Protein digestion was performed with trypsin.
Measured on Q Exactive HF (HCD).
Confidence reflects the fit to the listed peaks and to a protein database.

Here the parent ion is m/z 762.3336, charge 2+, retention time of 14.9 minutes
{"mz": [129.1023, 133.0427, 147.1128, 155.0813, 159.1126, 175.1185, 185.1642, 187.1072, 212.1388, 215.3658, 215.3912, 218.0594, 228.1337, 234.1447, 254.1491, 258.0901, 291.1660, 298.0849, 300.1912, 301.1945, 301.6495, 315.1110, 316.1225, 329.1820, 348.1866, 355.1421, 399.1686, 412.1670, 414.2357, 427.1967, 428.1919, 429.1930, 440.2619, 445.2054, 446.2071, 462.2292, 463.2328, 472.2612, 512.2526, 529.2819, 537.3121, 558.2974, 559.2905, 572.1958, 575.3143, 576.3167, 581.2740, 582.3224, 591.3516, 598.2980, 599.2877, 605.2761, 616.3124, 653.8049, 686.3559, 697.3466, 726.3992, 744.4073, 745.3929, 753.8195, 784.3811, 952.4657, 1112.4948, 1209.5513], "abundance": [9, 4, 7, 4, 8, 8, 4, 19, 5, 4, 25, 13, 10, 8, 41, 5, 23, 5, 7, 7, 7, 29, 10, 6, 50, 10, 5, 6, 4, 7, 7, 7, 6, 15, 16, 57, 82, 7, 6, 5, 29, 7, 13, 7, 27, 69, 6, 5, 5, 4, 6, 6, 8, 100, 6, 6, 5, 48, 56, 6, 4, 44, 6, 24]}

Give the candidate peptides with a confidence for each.
* C[+57.0215]GPPC[+57.0215]PASC[+57.0215]PPPAR (confidence 0.99)

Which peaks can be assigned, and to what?
| m/z | ion |
|---|---|
| 133.0427 | a1 |
| 175.1185 | y1 |
| 218.0594 | b2 |
| 315.1110 | b3 |
| 355.1421 | int PPC[+57.0215] |
| 412.1670 | b4 |
| 440.2619 | y4 |
| 537.3121 | y5 |
| 572.1958 | b5 |
| 605.2761 | y11++ |
| 653.8049 | y12++ |
| 697.3466 | y6 |
| 753.8195 | p-NH3++ |
| 784.3811 | y7 |
| 952.4657 | y9 |
| 1112.4948 | y10 |
| 1209.5513 | y11 |

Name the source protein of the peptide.
Mucin-2 (Fcgbp, E9Q9C6), residues 1539 to 1552; the same sequence is also encoded elsewhere (other genes: 1).